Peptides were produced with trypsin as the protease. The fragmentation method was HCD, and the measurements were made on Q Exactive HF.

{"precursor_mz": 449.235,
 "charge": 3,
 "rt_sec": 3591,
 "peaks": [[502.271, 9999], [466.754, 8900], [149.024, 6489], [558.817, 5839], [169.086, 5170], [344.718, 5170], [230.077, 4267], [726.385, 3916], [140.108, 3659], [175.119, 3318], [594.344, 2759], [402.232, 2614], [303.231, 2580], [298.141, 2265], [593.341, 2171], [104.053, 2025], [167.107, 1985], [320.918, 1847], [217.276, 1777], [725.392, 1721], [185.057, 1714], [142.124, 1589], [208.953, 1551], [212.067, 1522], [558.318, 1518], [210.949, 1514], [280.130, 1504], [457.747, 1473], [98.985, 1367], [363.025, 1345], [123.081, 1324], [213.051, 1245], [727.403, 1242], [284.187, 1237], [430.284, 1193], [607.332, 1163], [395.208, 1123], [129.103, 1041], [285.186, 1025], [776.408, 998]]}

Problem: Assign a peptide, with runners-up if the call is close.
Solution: DNLAEDIMRLR - 99%

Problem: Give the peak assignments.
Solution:
104.053	Imm-M
175.119	y1
212.067	b2-H2O
213.051	b2-NH3
230.077	b2
344.718	y5 2+
402.232	y6 2+
457.747	y7-H2O 2+
466.754	y7 2+
502.271	y8 2+
558.318	y4-NH3
558.817	y9 2+

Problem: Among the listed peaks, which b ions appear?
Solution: b2.